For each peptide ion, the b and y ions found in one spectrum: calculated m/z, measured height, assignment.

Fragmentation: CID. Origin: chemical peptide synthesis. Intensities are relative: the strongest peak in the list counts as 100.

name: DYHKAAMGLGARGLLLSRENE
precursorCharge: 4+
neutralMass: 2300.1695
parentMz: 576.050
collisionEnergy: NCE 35
ms2:
- [182.089, 0.1, "b4^3"]
- [208.582, 0.1, "b3^2"]
- [229.447, 0.9, "b6^3"]
- [262.103, 0.6, "y2"]
- [273.127, 0.1, "b7^3"]
- [274.127, 0.3, "y4^2"]
- [279.098, 1.9, "b2"]
- [292.134, 0.3, "b8^3"]
- [308.148, 0.6, "b5^2"]
- [317.643, 1.2, "y5^2"]
- [329.829, 1.3, "b9^3"]
- [343.666, 3.2, "b6^2"]
- [348.836, 0.6, "b10^3"]
- [372.515, 1.7, "b11^3"]
- [374.185, 3.6, "y6^2"]
- [391.146, 2.6, "y3"]
- [396.223, 0.6, "y10^3"]
- [409.187, 11.1, "b7^2"]
- [416.156, 4.4, "b3"]
- [424.549, 1.6, "b12^3"]
- [430.727, 1.1, "y7^2"]
- [437.697, 3.0, "b8^2"]
- [438.909, 0.7, "y12^3"]
- [443.556, 2.1, "b13^3"]
- [476.604, 2.0, "y13^3"]
- [481.250, 14.1, "b14^3"]
- [487.269, 1.0, "y8^2"]
- [494.239, 21.4, "b9^2"]
- [495.611, 4.6, "y14^3"]
- [515.780, 0.8, "y9^2"]
- [518.945, 5.1, "b15^3"]
- [539.291, 13.7, "y15^3"]
- [544.251, 7.6, "b4"]
- [556.640, 7.3, "b16^3"]
- [558.269, 6.1, "b11^2"]
- [562.970, 2.2, "y16^3"]
- [615.289, 3.4, "b5"]
- [629.347, 9.0, "y18^3"]
- [629.349, 9.0, "y11^2"]
- [634.279, 24.8, "y5"]
- [636.319, 2.7, "b12^2"]
- [637.684, 3.1, "b18^3"]
- [657.860, 100.0, "y12^2"]
- [664.830, 3.3, "b13^2"]
- [675.034, 24.1, "y19^3"]
- [680.698, 12.7, "b19^3"]
- [686.326, 12.2, "b6"]
- [714.402, 21.3, "y13^2"]
- [718.713, 22.6, "b20^3"]
- [721.372, 19.5, "b14^2"]
- [729.388, 1.7, "y20^3"]
- [742.913, 77.1, "y14^2"]
- [747.363, 12.8, "y6"]
- [777.914, 30.9, "b15^2"]
- [808.433, 10.2, "y15^2"]
- [817.366, 4.9, "b7"]
- [834.456, 1.8, "b16^2"]
- [843.951, 4.1, "y16^2"]
- [860.447, 1.8, "y7"]
- [874.388, 3.1, "b8"]
- [879.470, 8.9, "y17^2"]
- [943.517, 1.0, "y18^2"]
- [973.531, 0.1, "y8"]
- [987.472, 0.3, "b9"]
- [1020.544, 0.1, "b19^2"]
- [1030.553, 0.6, "y9"]
- [1044.493, 0.1, "b10"]
- [1077.565, 0.1, "b20^2"]
- [1115.530, 0.1, "b11"]
- [1186.654, 0.1, "y10"]
- [1328.653, 0.1, "b13"]

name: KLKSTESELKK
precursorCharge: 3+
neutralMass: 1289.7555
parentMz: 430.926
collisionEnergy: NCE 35
ms2:
- [138.108, 1.5, "y2^2"]
- [147.113, 21.4, "y1"]
- [194.650, 4.6, "y3^2"]
- [229.160, 1.5, "b4^2"]
- [242.186, 15.6, "b2"]
- [259.171, 11.4, "y4^2"]
- [275.208, 8.9, "y2"]
- [302.687, 32.1, "y5^2"]
- [370.281, 18.3, "b3"]
- [387.721, 10.0, "b7^2"]
- [388.292, 28.3, "y3"]
- [417.732, 52.7, "y7^2"]
- [452.243, 8.7, "b8^2"]
- [457.313, 18.6, "b4"]
- [508.785, 33.5, "b9^2"]
- [517.334, 14.1, "y4"]
- [558.361, 3.2, "b5"]
- [572.832, 88.3, "b10^2"]
- [581.838, 100.0, "y10^2"]
- [604.366, 35.2, "y5"]
- [687.404, 3.8, "b6"]
- [1016.562, 12.1, "b9"]

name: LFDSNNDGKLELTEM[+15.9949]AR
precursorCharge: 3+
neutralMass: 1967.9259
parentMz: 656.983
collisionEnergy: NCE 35
ms2:
- [246.156, 0.9, "y2"]
- [261.160, 6.0, "b2"]
- [312.145, 1.4, "y5^2"]
- [368.687, 1.9, "y6^2"]
- [376.187, 3.1, "b3"]
- [393.191, 3.0, "y3"]
- [463.219, 0.7, "b4"]
- [489.750, 1.2, "y8^2"]
- [496.228, 0.8, "b9^2"]
- [522.234, 8.7, "y4"]
- [552.770, 2.8, "b10^2"]
- [553.797, 1.4, "y9^2"]
- [577.262, 7.0, "b5"]
- [582.308, 8.0, "y10^2"]
- [617.291, 7.0, "b11^2"]
- [623.282, 18.0, "y5"]
- [639.822, 7.3, "y11^2"]
- [673.833, 7.7, "b12^2"]
- [691.305, 1.1, "b6"]
- [696.843, 4.7, "y12^2"]
- [724.357, 3.8, "b13^2"]
- [736.366, 15.7, "y6"]
- [753.865, 7.1, "y13^2"]
- [788.878, 3.9, "b14^2"]
- [797.380, 17.2, "y14^2"]
- [806.332, 3.1, "b7"]
- [854.894, 100.0, "y15^2"]
- [862.396, 2.3, "b15^2"]
- [863.353, 1.2, "b8"]
- [865.408, 5.1, "y7"]
- [897.914, 1.4, "b16^2"]
- [928.428, 10.5, "y16^2"]
- [978.492, 1.6, "y8"]
- [991.448, 2.4, "b9"]
- [1104.532, 1.2, "b10"]
- [1106.587, 0.3, "y9"]
- [1163.609, 0.7, "y10"]
- [1233.575, 1.4, "b11"]
- [1346.659, 0.7, "b12"]
- [1447.706, 0.1, "b13"]

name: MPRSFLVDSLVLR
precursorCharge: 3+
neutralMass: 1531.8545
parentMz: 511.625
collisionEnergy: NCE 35
ms2:
- [144.605, 0.1, "y2^2"]
- [175.119, 6.6, "y1"]
- [193.104, 0.1, "b3^2"]
- [194.139, 0.8, "y3^2"]
- [229.101, 0.9, "b2"]
- [288.203, 24.3, "y2"]
- [294.197, 5.9, "y5^2"]
- [310.155, 1.2, "b5^2"]
- [351.711, 8.8, "y6^2"]
- [366.697, 20.0, "b6^2"]
- [385.202, 2.0, "b3"]
- [387.271, 100.0, "y3"]
- [401.245, 11.6, "y7^2"]
- [416.231, 45.3, "b7^2"]
- [457.787, 2.2, "y8^2"]
- [472.234, 2.5, "b4"]
- [473.744, 60.4, "b8^2"]
- [500.355, 39.6, "y4"]
- [517.260, 2.9, "b9^2"]
- [531.321, 0.7, "y9^2"]
- [573.802, 45.3, "b10^2"]
- [574.837, 7.4, "y10^2"]
- [587.388, 39.8, "y5"]
- [619.302, 6.5, "b5"]
- [623.337, 17.4, "b11^2"]
- [652.888, 3.2, "y11^2"]
- [679.879, 9.7, "b12^2"]
- [701.414, 34.9, "y12^2"]
- [702.414, 96.9, "y6"]
- [732.386, 40.4, "b6"]
- [801.483, 12.9, "y7"]
- [831.455, 17.3, "b7"]
- [914.567, 1.8, "y8"]
- [946.482, 3.2, "b8"]
- [1033.514, 1.6, "b9"]
- [1061.635, 0.1, "y9"]
- [1146.598, 0.6, "b10"]
- [1148.667, 0.2, "y10"]
- [1245.666, 0.1, "b11"]

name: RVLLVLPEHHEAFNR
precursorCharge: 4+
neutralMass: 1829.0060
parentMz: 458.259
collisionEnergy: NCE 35
ms2:
- [145.085, 0.1, "y2^2"]
- [175.119, 0.2, "y1"]
- [185.134, 0.6, "b3^2"]
- [218.619, 0.1, "y3^2"]
- [241.676, 0.2, "b4^2"]
- [254.137, 0.1, "y4^2"]
- [256.177, 0.2, "b2"]
- [258.461, 0.1, "y6^3"]
- [289.162, 0.2, "y2"]
- [291.210, 1.8, "b5^2"]
- [304.147, 0.2, "y7^3"]
- [318.659, 0.1, "y5^2"]
- [347.162, 0.1, "y8^3"]
- [347.752, 3.0, "b6^2"]
- [353.222, 0.1, "b9^3"]
- [369.261, 1.8, "b3"]
- [379.513, 25.1, "y9^3"]
- [387.188, 1.2, "y6^2"]
- [396.279, 0.2, "b7^2"]
- [417.207, 11.0, "y10^3"]
- [436.230, 0.7, "y3"]
- [441.923, 0.7, "b11^3"]
- [450.230, 1.9, "y11^3"]
- [460.800, 0.1, "b8^2"]
- [465.602, 0.2, "b12^3"]
- [482.345, 9.3, "b4"]
- [487.925, 0.2, "y12^3"]
- [507.267, 0.9, "y4"]
- [520.239, 1.1, "y8^2"]
- [525.619, 0.7, "y13^3"]
- [529.329, 0.5, "b9^2"]
- [552.639, 0.2, "b14^3"]
- [558.642, 0.3, "y14^3"]
- [568.765, 100.0, "y9^2"]
- [581.413, 34.1, "b5"]
- [597.859, 0.3, "b10^2"]
- [625.307, 14.8, "y10^2"]
- [636.310, 0.8, "y5"]
- [662.380, 0.1, "b11^2"]
- [674.841, 3.7, "y11^2"]
- [694.497, 6.1, "b6"]
- [697.899, 0.2, "b12^2"]
- [731.383, 0.2, "y12^2"]
- [771.433, 0.1, "b13^2"]
- [773.369, 0.5, "y6"]
- [787.926, 0.1, "y13^2"]
- [791.550, 0.1, "b7"]
- [828.454, 0.1, "b14^2"]
- [837.460, 0.1, "y14^2"]
- [910.428, 0.2, "y7"]
- [920.593, 0.1, "b8"]
- [1039.470, 0.1, "y8"]
- [1057.652, 0.1, "b9"]
- [1136.523, 0.1, "y9"]

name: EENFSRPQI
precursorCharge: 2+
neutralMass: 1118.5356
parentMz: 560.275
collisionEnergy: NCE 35
ms2:
- [257.161, 0.4, "y4^2"]
- [259.092, 4.7, "b2"]
- [260.160, 4.4, "y2"]
- [357.213, 87.5, "y3"]
- [373.135, 3.1, "b3"]
- [374.211, 3.3, "y6^2"]
- [382.172, 1.3, "b6^2"]
- [431.233, 9.7, "y7^2"]
- [494.728, 23.9, "b8^2"]
- [513.314, 36.3, "y4"]
- [520.204, 9.3, "b4"]
- [600.346, 100.0, "y5"]
- [607.236, 2.9, "b5"]
- [747.415, 17.8, "y6"]
- [763.337, 24.8, "b6"]
- [860.390, 1.7, "b7"]
- [861.458, 16.5, "y7"]
- [988.448, 4.2, "b8"]
- [990.500, 0.4, "y8"]

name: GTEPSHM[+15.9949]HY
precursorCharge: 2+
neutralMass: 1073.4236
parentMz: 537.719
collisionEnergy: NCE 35
ms2:
- [159.076, 1.7, "b2"]
- [182.081, 7.4, "y1"]
- [288.119, 4.4, "b3"]
- [302.121, 1.4, "y4^2"]
- [319.140, 2.1, "y2"]
- [378.653, 0.8, "b7^2"]
- [385.172, 8.2, "b4"]
- [394.163, 66.3, "y6^2"]
- [447.182, 75.5, "b8^2"]
- [458.685, 9.1, "y7^2"]
- [466.175, 17.1, "y3"]
- [472.204, 8.3, "b5"]
- [509.208, 5.0, "y8^2"]
- [603.234, 7.3, "y4"]
- [609.263, 7.1, "b6"]
- [690.266, 9.4, "y5"]
- [756.298, 3.2, "b7"]
- [787.319, 100.0, "y6"]
- [893.357, 10.8, "b8"]
- [916.362, 5.1, "y7"]

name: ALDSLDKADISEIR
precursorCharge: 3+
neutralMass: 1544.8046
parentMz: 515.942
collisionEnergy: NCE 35
ms2:
- [175.119, 0.3, "y1"]
- [185.128, 6.1, "b2"]
- [209.126, 0.1, "y3^2"]
- [252.642, 1.5, "y4^2"]
- [288.203, 3.7, "y2"]
- [300.155, 3.1, "b3"]
- [309.184, 2.8, "y5^2"]
- [366.698, 1.0, "y6^2"]
- [372.200, 0.3, "b7^2"]
- [387.187, 1.4, "b4"]
- [402.217, 0.3, "y7^2"]
- [407.719, 1.7, "b8^2"]
- [417.246, 4.5, "y3"]
- [465.232, 9.0, "b9^2"]
- [466.264, 1.8, "y8^2"]
- [500.271, 2.4, "b5"]
- [504.278, 24.7, "y4"]
- [523.777, 6.5, "y9^2"]
- [565.290, 3.4, "b11^2"]
- [580.320, 5.2, "y10^2"]
- [615.298, 1.5, "b6"]
- [617.362, 3.5, "y5"]
- [623.836, 12.9, "y11^2"]
- [629.812, 1.3, "b12^2"]
- [681.349, 100.0, "y12^2"]
- [686.354, 0.6, "b13^2"]
- [732.389, 2.2, "y6"]
- [737.891, 0.6, "y13^2"]
- [743.393, 1.1, "b7"]
- [803.426, 0.5, "y7"]
- [814.430, 1.6, "b8"]
- [929.457, 6.9, "b9"]
- [931.521, 0.4, "y8"]
- [1042.542, 1.0, "b10"]
- [1129.573, 0.1, "b11"]
- [1258.616, 0.1, "b12"]

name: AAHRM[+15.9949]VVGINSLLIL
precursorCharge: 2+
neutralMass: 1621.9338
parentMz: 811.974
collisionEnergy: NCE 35
ms2:
- [245.186, 0.5, "y2"]
- [280.140, 0.5, "b3"]
- [358.270, 0.8, "y3"]
- [391.211, 0.1, "b7^2"]
- [436.242, 0.7, "b4"]
- [471.354, 0.7, "y4"]
- [476.263, 1.2, "b9^2"]
- [533.285, 3.4, "b10^2"]
- [558.386, 0.9, "y5"]
- [576.801, 7.8, "b11^2"]
- [583.277, 3.2, "b5"]
- [633.343, 32.2, "b12^2"]
- [672.408, 3.4, "y12^2"]
- [672.429, 3.4, "y6"]
- [682.345, 7.7, "b6"]
- [689.885, 100.0, "b13^2"]
- [746.427, 72.8, "b14^2"]
- [776.456, 6.6, "y14^2"]
- [781.414, 18.9, "b7"]
- [785.513, 3.8, "y7"]
- [838.435, 2.3, "b8"]
- [842.535, 1.2, "y8"]
- [941.603, 2.1, "y9"]
- [951.519, 13.1, "b9"]
- [1040.671, 0.3, "y10"]
- [1065.562, 3.1, "b10"]
- [1152.594, 2.1, "b11"]
- [1187.707, 0.1, "y11"]
- [1265.678, 3.3, "b12"]
- [1343.808, 1.6, "y12"]
- [1378.762, 2.4, "b13"]
- [1491.846, 0.3, "b14"]

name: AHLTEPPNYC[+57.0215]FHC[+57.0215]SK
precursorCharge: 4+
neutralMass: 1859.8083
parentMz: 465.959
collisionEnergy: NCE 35
ms2:
- [147.113, 0.5, "y1"]
- [197.591, 0.2, "y3^2"]
- [209.103, 1.5, "b2"]
- [212.121, 0.6, "b4^2"]
- [234.145, 0.1, "y2"]
- [266.121, 0.2, "y4^2"]
- [276.642, 3.8, "b5^2"]
- [322.187, 1.2, "b3"]
- [325.169, 9.3, "b6^2"]
- [339.655, 0.2, "y5^2"]
- [372.485, 0.2, "y8^3"]
- [373.695, 4.6, "b7^2"]
- [394.175, 0.5, "y3"]
- [404.836, 7.9, "y9^3"]
- [419.670, 2.7, "y6^2"]
- [423.235, 3.7, "b4"]
- [430.717, 3.9, "b8^2"]
- [437.187, 100.0, "y10^3"]
- [480.201, 0.3, "y11^3"]
- [489.887, 0.1, "b12^3"]
- [501.202, 7.4, "y7^2"]
- [512.248, 0.4, "b9^2"]
- [531.234, 0.5, "y4"]
- [543.231, 0.4, "b13^3"]
- [552.278, 30.3, "b5"]
- [558.224, 20.3, "y8^2"]
- [572.242, 1.8, "b14^3"]
- [592.264, 1.3, "b10^2"]
- [606.750, 40.1, "y9^2"]
- [649.330, 4.3, "b6"]
- [655.276, 29.3, "y10^2"]
- [746.383, 0.6, "b7"]
- [1001.397, 0.1, "y7"]
- [1023.489, 0.1, "b9"]

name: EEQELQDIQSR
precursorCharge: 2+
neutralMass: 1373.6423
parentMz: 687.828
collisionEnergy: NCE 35
ms2:
- [259.092, 2.7, "b2"]
- [262.151, 25.3, "y2"]
- [373.693, 0.7, "y6^2"]
- [387.151, 3.5, "b3"]
- [390.210, 81.8, "y3"]
- [430.235, 0.3, "y7^2"]
- [503.294, 26.2, "y4"]
- [516.194, 6.8, "b4"]
- [558.786, 28.4, "y9^2"]
- [618.321, 97.6, "y5"]
- [623.307, 1.8, "y10^2"]
- [629.278, 23.5, "b5"]
- [746.379, 100.0, "y6"]
- [757.336, 18.7, "b6"]
- [859.463, 47.5, "y7"]
- [872.363, 8.6, "b7"]
- [985.447, 23.2, "b8"]
- [988.506, 25.8, "y8"]
- [1113.506, 14.5, "b9"]
- [1116.564, 5.7, "y9"]
- [1200.538, 4.5, "b10"]
- [1245.607, 0.3, "y10"]

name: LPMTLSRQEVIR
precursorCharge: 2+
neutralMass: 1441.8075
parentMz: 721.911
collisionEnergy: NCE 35
ms2:
- [211.144, 2.4, "b2"]
- [288.203, 9.3, "y2"]
- [342.185, 4.5, "b3"]
- [387.271, 57.5, "y3"]
- [400.228, 3.1, "b7^2"]
- [400.741, 3.6, "y6^2"]
- [443.232, 10.0, "b4"]
- [444.257, 5.3, "y7^2"]
- [464.258, 2.7, "b8^2"]
- [500.799, 7.2, "y8^2"]
- [516.314, 13.6, "y4"]
- [528.779, 21.8, "b9^2"]
- [551.322, 16.2, "y9^2"]
- [556.316, 8.2, "b5"]
- [578.313, 20.7, "b10^2"]
- [616.843, 13.5, "y10^2"]
- [643.348, 8.8, "b6"]
- [644.373, 38.1, "y5"]
- [665.369, 45.6, "y11^2"]
- [799.449, 19.2, "b7"]
- [800.474, 7.6, "y6"]
- [887.506, 8.2, "y7"]
- [927.508, 9.4, "b8"]
- [1000.590, 2.5, "y8"]
- [1056.551, 93.5, "b9"]
- [1101.637, 5.2, "y9"]
- [1155.619, 49.5, "b10"]
- [1232.678, 0.2, "y10"]
- [1268.703, 100.0, "b11"]
- [1329.731, 0.4, "y11"]